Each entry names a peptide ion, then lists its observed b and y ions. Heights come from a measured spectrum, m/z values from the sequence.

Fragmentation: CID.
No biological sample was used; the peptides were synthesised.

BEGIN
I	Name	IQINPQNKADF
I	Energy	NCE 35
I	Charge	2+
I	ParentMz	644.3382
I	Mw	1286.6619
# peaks
242.150 277 b2
281.113 117 y2
297.648 1 y5++
352.150 9 y3
355.234 107 b3
361.677 2 y6++
410.203 20 y7++
467.225 4 y8++
469.277 162 b4
480.245 42 y4
504.285 99 b9++
523.767 35 y9++
561.799 1000 b10++
566.330 15 b5
587.796 29 y10++
594.288 42 y5
694.388 24 b6
722.347 6 y6
808.431 26 b7
819.400 388 y7
933.442 242 y8
936.526 57 b8
1007.563 227 b9
1046.526 297 y9
1122.590 43 b10
1174.585 2 y10
END

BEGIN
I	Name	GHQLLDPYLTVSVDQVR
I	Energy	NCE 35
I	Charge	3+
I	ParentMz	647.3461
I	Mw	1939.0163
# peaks
195.088 2 b2
259.140 7 y4++
274.187 86 y2
275.161 17 b5++
323.146 12 b3
352.190 15 y6++
381.201 5 b7++
402.246 93 y3
436.230 27 b4
452.248 42 y8++
462.732 35 b8++
508.790 54 y9++
517.273 220 y4
519.274 202 b9++
549.314 75 b5
569.798 159 b10++
590.322 200 y10++
616.341 470 y5
619.332 1000 b11++
638.848 733 y11++
662.848 578 b12++
664.341 228 b6
696.362 125 y12++
703.373 572 y6
712.383 286 b13++
761.394 118 b7
769.896 63 b14++
802.442 79 y7
809.446 17 y14++
833.925 137 b15++
873.475 20 y15++
883.460 224 b16++
903.489 87 y8
924.457 46 b8
942.005 35 y16++
1016.573 18 y9
1037.542 20 b9
1138.589 23 b10
1179.637 10 y10
1237.658 4 b11
1324.690 1 b12
END

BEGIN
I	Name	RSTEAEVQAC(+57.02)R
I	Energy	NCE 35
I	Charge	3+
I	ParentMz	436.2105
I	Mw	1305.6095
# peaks
173.098 2 b3++
175.119 43 y1
203.597 14 y3++
237.619 4 b4++
244.140 3 b2
267.626 155 y4++
273.138 19 b5++
317.160 353 y5++
335.150 166 y2
337.659 183 b6++
345.188 11 b3
381.682 23 y6++
387.193 1000 b7++
406.187 616 y3
417.200 17 y7++
451.222 195 b8++
474.231 72 b4
486.741 148 b9++
534.245 799 y4
545.268 88 b5
566.756 54 b10++
633.314 114 y5
674.310 737 b6
762.356 5 y6
773.379 105 b7
901.437 5 b8
972.474 1 b9
END

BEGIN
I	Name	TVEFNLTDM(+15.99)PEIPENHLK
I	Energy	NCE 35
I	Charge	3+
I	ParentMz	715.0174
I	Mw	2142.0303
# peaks
201.123 12 b2
256.153 1 y4++
260.197 6 y2
330.166 97 b3
369.201 98 y6++
397.256 10 y3
425.743 22 y7++
477.234 48 b4
490.264 4 y8++
511.299 28 y4
538.790 121 y9++
591.277 100 b5
612.308 98 y10++
640.341 21 y5
669.822 253 y11++
704.361 108 b6
720.345 167 y12++
737.394 458 y6
776.887 337 y13++
805.409 19 b7
850.478 80 y7
907.443 1000 y15++
920.436 42 b8
942.428 10 b16++
979.521 19 y8
998.970 8 b17++
1021.499 23 y17++
1067.471 53 b9
1076.573 132 y9
1164.524 1 b10
1223.609 39 y10
1293.567 29 b11
1338.636 4 y11
1406.651 29 b12
1632.746 1 b14
END